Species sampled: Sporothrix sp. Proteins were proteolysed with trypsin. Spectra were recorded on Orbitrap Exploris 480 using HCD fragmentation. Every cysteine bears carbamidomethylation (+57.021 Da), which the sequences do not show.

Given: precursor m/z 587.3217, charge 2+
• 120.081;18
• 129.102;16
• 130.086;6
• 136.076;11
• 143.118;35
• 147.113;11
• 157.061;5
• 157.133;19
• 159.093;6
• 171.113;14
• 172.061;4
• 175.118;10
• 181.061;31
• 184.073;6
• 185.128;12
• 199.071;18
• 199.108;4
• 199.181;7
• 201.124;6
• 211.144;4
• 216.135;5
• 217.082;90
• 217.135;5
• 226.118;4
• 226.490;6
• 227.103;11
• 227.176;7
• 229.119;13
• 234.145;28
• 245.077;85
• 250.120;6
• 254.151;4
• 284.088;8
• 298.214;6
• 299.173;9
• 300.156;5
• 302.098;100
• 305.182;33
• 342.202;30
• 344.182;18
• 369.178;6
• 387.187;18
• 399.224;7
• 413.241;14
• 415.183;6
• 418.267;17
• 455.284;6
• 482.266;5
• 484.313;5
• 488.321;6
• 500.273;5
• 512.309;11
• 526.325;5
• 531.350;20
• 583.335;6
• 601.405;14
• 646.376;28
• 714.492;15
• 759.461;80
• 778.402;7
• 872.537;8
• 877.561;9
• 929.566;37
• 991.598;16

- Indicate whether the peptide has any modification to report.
  The answer is no.

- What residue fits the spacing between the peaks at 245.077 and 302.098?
  The gap is 57.021, which matches glycine (G), residue mass 57.021.

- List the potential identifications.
  1. DEGILDLLASK [99%]

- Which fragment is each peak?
  129.102,y1-H2O
130.086,y1-NH3
143.118,GI-CO internal
147.113,y1
157.133,LA-CO internal
171.113,GI internal
185.128,LA internal
199.181,IL-CO internal
201.124,LD-CO internal
216.135,y2-H2O
217.082,a2
227.176,IL internal
229.119,LD internal
234.145,y2
245.077,b2
284.088,b3-H2O
298.214,LLA internal
300.156,EGI internal
302.098,b3
305.182,y3
342.202,ILD internal
387.187,a4
399.224,GILD internal
413.241,EGIL internal
415.183,b4
418.267,y4
455.284,ILDL internal
531.350,y5
646.376,y6
759.461,y7
872.537,y8
929.566,y9

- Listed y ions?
  y1, y2, y3, y4, y5, y6, y7, y8 and y9.

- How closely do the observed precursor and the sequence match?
  The error is 0.0 ppm relative to the theoretical m/z of 587.3217.

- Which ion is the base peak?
  m/z 302.098 = b3; the first 3 residues (DEG), charge 1+.